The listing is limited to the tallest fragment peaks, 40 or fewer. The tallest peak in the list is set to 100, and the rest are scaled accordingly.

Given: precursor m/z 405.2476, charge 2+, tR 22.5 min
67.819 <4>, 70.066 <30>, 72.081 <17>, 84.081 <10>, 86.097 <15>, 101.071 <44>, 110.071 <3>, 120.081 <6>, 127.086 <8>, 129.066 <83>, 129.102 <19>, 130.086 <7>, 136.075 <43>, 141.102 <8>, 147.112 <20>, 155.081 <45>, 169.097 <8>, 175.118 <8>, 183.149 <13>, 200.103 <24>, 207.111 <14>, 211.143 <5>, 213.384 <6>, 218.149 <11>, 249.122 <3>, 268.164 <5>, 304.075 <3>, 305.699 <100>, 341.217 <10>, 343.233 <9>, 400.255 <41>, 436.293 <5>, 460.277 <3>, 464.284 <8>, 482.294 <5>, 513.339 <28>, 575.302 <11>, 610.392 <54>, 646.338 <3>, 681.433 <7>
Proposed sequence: GAAPLGPVK
Estimated confidence: 99%
PTMs: none
Formula: C37H64N10O10
Calculated monoisotopic mass: 808.4807 Da
Share of listed intensity explained: 83%
Bond coverage: 6 of 8
Measured neutral mass: 808.481 Da
Fragment assignments:
m/z 70.066: immonium P
m/z 72.081: immonium V
m/z 84.081: immonium K-NH3
m/z 86.097: immonium L/I
m/z 101.071: a2
m/z 127.086: int(GP-CO)
m/z 129.066: b2
m/z 129.102: y1-H2O
m/z 130.086: y1-NH3
m/z 141.102: int(AP-CO)
m/z 147.112: y1
m/z 155.081: int(GP)
m/z 169.097: int(AP)
m/z 183.149: int(PL-CO)
m/z 200.103: b3
m/z 211.143: int(PL)
m/z 268.164: int(PLG)
m/z 305.699: y6++
m/z 341.217: y7++
m/z 343.233: y3
m/z 400.255: y4
m/z 464.284: int(PLGPV)
m/z 513.339: y5
m/z 610.392: y6
m/z 681.433: y7

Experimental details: Source organism: Maribacter sp. MAR_2009_72. Sample details: strain: MAR_2009_72 (DSM 29384); material: cells; medium: HaHa_100V with 0.3 g/L casamino acids; treatment: galactose; dose: 2 g/L; time: harvest at OD600 0.25. Proteins were proteolysed with trypsin. Instrument: Q Exactive HF; fragmentation: HCD.